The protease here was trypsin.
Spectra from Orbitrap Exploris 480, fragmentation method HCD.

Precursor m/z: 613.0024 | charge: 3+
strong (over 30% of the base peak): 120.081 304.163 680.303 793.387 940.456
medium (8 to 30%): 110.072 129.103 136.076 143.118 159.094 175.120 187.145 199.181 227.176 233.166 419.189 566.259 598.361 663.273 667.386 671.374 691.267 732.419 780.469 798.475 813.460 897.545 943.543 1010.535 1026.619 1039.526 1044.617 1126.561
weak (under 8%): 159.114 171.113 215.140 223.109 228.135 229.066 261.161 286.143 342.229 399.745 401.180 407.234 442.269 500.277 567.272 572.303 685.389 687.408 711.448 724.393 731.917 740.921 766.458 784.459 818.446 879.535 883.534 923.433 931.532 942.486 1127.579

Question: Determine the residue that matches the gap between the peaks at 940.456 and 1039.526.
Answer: Measured gap 99.070 versus residue mass 99.068: a match to valine (V).

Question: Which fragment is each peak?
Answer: {"y1 +R": 175.120, "y2 +E": 304.163, "y3 +D": 419.189, "y4 +F": 566.259, "y5 +N": 680.303, "y6 +I": 793.387, "y7 +F": 940.456, "y8 +V": 1039.526, "y9 +S": 1126.561, "b2 +II": 227.176, "b5 +KDQ": 598.361, "b6 +I": 711.448, "b7 +S": 798.475, "b7(2+)": 399.745, "b8 +V": 897.545, "b9 +F": 1044.617, "y3-H2O": 401.180, "y5-NH3": 663.273, "y7-NH3": 923.433, "b7-H2O": 780.469, "b8-H2O": 879.535, "a2": 199.181, "int IN": 228.135, "int FI-CO": 233.166, "int FI": 261.161, "imm(F)": 120.081}

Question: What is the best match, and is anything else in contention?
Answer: IIKDQISVFINFDER [99%]

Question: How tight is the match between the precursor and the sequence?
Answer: The calculated m/z comes out at 613.0000, for an error of +3.9 ppm.

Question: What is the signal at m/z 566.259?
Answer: That's y4 at m/z 566.259, in other words the last 4 residues (FDER), charge 1+.

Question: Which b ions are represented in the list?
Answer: b2, b5, b6, b7, b8 and b9.

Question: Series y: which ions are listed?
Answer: y1, y2, y3, y4, y5, y6, y7, y8 and y9.